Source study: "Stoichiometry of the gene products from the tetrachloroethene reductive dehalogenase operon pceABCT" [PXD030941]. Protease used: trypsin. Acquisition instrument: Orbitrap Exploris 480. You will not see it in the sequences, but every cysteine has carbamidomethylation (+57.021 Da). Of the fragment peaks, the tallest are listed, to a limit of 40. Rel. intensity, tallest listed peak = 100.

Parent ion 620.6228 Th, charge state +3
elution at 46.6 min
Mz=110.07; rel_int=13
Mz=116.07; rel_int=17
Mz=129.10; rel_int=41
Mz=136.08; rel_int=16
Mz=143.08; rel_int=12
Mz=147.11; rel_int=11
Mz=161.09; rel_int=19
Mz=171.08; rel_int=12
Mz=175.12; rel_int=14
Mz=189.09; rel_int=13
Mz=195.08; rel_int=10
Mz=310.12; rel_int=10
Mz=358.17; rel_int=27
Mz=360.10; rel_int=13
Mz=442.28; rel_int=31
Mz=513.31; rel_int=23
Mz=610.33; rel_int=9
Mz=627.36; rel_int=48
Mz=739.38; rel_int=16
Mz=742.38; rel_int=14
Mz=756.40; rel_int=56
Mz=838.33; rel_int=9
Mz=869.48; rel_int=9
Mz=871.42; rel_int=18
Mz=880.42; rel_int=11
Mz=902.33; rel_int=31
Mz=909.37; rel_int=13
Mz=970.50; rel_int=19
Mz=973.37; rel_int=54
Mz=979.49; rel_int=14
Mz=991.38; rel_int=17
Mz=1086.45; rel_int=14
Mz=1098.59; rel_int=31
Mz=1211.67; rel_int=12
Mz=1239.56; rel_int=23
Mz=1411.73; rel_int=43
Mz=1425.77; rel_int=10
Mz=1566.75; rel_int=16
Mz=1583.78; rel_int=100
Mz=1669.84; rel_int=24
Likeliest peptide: EM(+15.99)GDGREEAIENAGPIR, almost certain, 99%
Mods: oxidation on M2; Chemical formula: C74H122N24O30S; Precursor mass error: -0.7 ppm; Backbone bonds with an ion: 8 of 16; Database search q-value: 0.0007; Observed mass: 1858.847 Da
Ion assignments: {"175.12": "y(1)", "442.28": "y(4)", "513.31": "y(5)", "627.36": "y(6)", "756.40": "y(7)", "869.48": "y(8)", "1411.73": "y(13)", "1583.78": "y(15)", "991.38": "b(9)", "610.33": "y(6)-NH3", "739.38": "y(7)-NH3", "1566.75": "y(15)-NH3", "902.33": "b(8)-H2O", "973.37": "b(9)-H2O", "1086.45": "b(10)-H2O"}